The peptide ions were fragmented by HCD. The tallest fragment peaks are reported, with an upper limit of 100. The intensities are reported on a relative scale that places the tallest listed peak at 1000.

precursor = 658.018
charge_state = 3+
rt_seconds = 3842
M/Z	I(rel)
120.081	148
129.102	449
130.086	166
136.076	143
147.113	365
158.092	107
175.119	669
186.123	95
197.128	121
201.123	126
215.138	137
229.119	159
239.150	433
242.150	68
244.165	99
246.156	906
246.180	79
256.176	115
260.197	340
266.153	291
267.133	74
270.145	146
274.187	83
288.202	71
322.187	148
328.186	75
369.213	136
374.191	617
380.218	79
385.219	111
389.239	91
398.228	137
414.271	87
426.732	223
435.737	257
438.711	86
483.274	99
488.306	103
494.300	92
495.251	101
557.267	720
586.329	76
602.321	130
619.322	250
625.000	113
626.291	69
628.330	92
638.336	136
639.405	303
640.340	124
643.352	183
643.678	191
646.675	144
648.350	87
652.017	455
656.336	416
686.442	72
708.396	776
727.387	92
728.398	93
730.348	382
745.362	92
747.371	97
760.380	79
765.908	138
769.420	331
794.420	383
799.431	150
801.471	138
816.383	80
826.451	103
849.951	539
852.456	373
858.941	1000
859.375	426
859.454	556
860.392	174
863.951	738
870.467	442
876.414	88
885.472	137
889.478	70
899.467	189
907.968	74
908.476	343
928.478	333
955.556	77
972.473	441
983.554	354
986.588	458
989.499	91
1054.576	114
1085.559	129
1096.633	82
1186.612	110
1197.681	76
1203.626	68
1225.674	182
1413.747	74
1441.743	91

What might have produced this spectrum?
#1 VREGDVLTLLESEREAR [near certain]

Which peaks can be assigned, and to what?
- 120.081: b2-NH3^2+
- 158.092: y1-NH3
- 175.119: y1
- 197.128: LT-H2O internal
- 215.138: LT internal
- 239.150: b2-NH3
- 246.156: y2
- 256.176: b2
- 266.153: y4^2+
- 328.186: DVL internal
- 374.191: y6^2+
- 385.219: b3
- 426.732: b8-H2O^2+
- 435.737: b8^2+
- 438.711: y7^2+
- 483.274: b9-H2O^2+
- 495.251: y8^2+
- 557.267: b5
- 602.321: y10^2+
- 625.000: y16^3+
- 648.350: b12-NH3^2+
- 652.017: parent-H2O^3+
- 656.336: b6
- 708.396: y12^2+
- 730.348: y6-NH3
- 747.371: y6
- 765.908: y13^2+
- 769.420: b7
- 794.420: y14^2+
- 799.431: b14^2+
- 852.456: b8-H2O
- 858.941: y15^2+
- 863.951: b15^2+
- 870.467: b8
- 876.414: y7
- 899.467: b16^2+
- 928.478: y16-NH3^2+
- 955.556: a9
- 972.473: y8-NH3
- 983.554: b9
- 989.499: y8
- 1085.559: y9-NH3
- 1096.633: b10
- 1186.612: y10-NH3
- 1197.681: a11
- 1203.626: y10
- 1225.674: b11
- 1441.743: b13